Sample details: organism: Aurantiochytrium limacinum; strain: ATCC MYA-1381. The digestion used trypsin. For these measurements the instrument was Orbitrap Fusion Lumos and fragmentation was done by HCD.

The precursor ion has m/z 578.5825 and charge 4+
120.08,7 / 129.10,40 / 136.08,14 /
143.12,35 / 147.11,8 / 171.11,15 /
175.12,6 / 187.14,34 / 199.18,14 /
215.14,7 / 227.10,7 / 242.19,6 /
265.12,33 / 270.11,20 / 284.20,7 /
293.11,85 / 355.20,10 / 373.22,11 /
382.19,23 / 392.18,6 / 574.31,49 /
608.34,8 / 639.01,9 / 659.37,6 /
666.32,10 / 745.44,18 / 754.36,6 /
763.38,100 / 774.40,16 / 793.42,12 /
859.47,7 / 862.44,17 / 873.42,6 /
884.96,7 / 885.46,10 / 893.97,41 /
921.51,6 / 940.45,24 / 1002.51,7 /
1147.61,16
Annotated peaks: y1 +K at 147.11, y5 at 608.34, y7 +GQ at 793.42, y8 +K at 921.51, y10 +PE at 1147.61, y10^2 at 574.31, y16^2 at 893.97, y17^3 +K at 639.01, b2 +AV at 171.11, b3 +I at 284.20, y1-18 at 129.10, y16-18^2 at 884.96, y16-17^2 at 885.46, a2 at 143.12, int(PEK) at 355.20, immonium F at 120.08
Assignment: AVILKPSELNVPEKGQQ(deam)GFKK
Match probability: 75%
Not ruled out: AVILKPSELNVPEKGQ(deam)QGFKK, 10%